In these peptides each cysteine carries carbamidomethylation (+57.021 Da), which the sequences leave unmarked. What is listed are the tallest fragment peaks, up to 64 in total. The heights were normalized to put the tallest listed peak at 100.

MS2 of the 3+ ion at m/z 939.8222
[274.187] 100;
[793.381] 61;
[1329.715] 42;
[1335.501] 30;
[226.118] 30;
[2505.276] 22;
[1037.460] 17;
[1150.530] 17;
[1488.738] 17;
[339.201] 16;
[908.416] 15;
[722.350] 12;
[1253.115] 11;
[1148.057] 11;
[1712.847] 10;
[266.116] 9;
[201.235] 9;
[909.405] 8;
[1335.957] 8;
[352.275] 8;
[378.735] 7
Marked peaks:
ion	m/z
y2 +VR	274.19
y6	722.35
y7 +A	793.38
y8 +D	908.42
y9 +E	1037.46
y10 +L	1150.53
y13 +PQL	1488.74
y21^2+	1148.06
y23 +PL	2505.28
y23^2+	1253.12
b13	1329.72
int QP	226.12
int QPL	339.20
Match: LAQPLGFDIAPALPQLLEDAGFEDVR with a sodium ion in place of a proton (+21.982 Da); the site is not settled
ID confidence: weak, 40%
Next best: none of these, weak, 60%
Measured neutral mass: 2816.445 Da

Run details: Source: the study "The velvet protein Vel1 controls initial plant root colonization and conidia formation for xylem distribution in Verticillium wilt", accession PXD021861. The sample material stems from Verticillium dahliae JR2. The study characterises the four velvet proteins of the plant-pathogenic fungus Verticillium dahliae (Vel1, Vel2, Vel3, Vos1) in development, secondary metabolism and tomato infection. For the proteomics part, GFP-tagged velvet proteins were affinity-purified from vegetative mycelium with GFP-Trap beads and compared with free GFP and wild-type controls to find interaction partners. Sample details: strain: JR2; material: mycelium; medium: potato dextrose medium; time: 72 h growth; extract: GFP-Trap affinity pull-down. Proteins were cut into peptides with trypsin. Instrument used: Q Exactive HF. Note that fragments of known charge are reported as if singly charged.